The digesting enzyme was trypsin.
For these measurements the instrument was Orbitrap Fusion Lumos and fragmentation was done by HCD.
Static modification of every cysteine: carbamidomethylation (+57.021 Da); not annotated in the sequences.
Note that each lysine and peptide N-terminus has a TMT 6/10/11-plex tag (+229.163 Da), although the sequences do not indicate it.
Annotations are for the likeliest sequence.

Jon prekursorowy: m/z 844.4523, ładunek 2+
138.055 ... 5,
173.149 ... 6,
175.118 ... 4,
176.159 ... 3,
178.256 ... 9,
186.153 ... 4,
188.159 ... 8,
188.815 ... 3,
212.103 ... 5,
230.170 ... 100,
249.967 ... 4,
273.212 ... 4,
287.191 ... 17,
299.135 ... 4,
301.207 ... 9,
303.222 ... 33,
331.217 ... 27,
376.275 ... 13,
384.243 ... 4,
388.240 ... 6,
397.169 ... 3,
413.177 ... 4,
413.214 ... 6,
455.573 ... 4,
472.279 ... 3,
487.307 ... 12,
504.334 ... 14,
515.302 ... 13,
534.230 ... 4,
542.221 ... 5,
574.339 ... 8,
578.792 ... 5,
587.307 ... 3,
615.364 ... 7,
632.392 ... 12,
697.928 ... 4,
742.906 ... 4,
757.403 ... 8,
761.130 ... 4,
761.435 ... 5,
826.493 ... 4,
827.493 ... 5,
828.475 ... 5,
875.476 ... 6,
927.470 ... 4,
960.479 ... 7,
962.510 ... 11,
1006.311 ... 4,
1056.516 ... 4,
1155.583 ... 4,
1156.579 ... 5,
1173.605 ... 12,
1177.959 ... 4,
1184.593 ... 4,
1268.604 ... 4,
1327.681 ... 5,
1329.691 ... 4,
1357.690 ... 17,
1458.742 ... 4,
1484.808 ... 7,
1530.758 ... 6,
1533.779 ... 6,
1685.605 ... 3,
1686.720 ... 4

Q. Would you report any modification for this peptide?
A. Modifications to report: none.

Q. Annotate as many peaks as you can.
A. 376.275: y1 +K, 504.334: y2 +Q, 632.392: y3 +Q, 761.435: y4 +E, 875.476: y5 +N, 962.510: y6 +S, 1173.605: y8 +PN, 587.307: y8^2, 1357.690: y10 +PS, 331.217: b1 +T, 515.302: b3 +PS, 927.470: b7, 1056.516: b8 +E, 615.364: y3-NH3, 1156.579: y8-NH3, 578.792: y8-NH3^2, 303.222: a1, 487.307: a3, 299.135: internal SPN, 413.177: internal PNSN, 542.221: internal PNSNE, 230.170: intact tag

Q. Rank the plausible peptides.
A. TPSPNSNEQQK (almost certain)

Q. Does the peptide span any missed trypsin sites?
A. Zero missed sites.

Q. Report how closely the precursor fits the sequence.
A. The calculated m/z equals 844.4544; accordingly, the error equals -2.5 ppm.

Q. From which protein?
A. Differentially expressed in FDCP 6 homolog (DEF6, Q9H4E7, Homo sapiens), residues 595 to 605.

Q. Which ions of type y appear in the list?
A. y1, y2, y3, y4, y5, y6, y8 and y10.